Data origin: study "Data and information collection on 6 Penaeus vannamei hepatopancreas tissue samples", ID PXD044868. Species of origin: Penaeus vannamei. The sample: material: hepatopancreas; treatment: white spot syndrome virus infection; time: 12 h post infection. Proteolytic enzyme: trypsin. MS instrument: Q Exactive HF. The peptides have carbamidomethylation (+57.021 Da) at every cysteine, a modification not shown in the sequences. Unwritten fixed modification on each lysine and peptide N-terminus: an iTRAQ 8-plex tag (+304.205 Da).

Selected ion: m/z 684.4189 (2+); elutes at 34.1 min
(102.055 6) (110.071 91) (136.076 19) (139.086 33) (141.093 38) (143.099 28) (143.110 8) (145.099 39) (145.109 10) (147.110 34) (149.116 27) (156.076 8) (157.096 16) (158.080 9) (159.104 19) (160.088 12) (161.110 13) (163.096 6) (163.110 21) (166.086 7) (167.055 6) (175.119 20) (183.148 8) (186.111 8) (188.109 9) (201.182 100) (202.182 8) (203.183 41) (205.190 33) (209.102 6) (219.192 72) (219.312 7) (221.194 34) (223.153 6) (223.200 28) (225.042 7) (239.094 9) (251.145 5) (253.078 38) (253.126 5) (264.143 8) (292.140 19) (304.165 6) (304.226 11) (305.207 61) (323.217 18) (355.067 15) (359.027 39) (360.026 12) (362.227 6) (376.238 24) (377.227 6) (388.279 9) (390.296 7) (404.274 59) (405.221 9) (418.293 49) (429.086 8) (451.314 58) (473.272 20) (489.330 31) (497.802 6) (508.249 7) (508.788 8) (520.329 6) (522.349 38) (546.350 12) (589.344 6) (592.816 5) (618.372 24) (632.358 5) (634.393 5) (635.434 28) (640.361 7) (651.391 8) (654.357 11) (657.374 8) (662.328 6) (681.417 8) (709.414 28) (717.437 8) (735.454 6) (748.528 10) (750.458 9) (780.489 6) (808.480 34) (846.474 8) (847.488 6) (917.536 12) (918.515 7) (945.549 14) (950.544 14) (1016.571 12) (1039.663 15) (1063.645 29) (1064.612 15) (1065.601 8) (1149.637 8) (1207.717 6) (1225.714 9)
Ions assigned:
- 102.055: imm E
- 390.296: a1+
- 418.293: b1+
- 451.314: y1+
- 489.330: b2+
- 522.349: y2+
- 618.372: b3+
- 651.391: y3+
- 717.437: b4+
- 750.458: y4+
- 846.474: b5+
- 950.544: y6+
Interpretation: LAEVEAK
ID confidence: fairly high
Chemical formula: C47[13C]14H106N14[15N]2O18
Explained intensity: 14%
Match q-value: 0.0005
Neutral mass: 1366.823 Da
Order taken from the database: none